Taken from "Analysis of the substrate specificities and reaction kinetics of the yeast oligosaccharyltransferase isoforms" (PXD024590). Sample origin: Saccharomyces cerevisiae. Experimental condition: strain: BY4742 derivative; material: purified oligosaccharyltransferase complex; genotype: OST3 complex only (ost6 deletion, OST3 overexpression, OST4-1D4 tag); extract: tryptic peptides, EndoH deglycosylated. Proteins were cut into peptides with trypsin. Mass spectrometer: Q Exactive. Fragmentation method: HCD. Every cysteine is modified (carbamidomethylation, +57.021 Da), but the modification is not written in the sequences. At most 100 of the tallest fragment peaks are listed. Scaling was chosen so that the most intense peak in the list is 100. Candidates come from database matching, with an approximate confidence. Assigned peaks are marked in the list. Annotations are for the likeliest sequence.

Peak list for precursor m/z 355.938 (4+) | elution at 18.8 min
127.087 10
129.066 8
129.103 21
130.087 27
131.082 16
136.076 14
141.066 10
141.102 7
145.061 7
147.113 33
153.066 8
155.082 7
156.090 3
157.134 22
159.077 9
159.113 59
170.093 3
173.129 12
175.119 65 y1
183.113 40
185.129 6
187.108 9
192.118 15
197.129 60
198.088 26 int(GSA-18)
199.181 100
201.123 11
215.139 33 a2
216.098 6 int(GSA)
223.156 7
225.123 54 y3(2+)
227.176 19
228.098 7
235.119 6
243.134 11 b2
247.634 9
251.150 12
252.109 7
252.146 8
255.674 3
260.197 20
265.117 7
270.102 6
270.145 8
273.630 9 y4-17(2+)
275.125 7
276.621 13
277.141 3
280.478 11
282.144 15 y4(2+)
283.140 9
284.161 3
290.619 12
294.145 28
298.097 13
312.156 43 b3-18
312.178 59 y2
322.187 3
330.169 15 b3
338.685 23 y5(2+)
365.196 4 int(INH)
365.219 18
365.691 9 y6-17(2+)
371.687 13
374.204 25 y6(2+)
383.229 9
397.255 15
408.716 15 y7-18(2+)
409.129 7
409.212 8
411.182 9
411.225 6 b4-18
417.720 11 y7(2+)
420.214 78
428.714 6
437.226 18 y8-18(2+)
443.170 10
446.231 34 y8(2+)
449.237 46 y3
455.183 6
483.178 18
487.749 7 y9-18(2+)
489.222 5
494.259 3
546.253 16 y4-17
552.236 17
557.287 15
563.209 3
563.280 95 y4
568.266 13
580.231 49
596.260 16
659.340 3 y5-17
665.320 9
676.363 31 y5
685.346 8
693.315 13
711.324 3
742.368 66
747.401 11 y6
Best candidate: ELSVTGSAINHHR (confidence 0.99)
Mods: none | Molecular formula: C59H97N21O20 | Bond coverage: 10 of 12 | Taxon: Saccharomyces cerevisiae
Likely interfering peptide: ILPGQCHIK (3+, m/z 355.87): 147.113 (y1), 227.176 (b2), 260.197 (y2), 397.255 (y3), 557.287 (y4), 685.346 (y5), 742.368 (y6)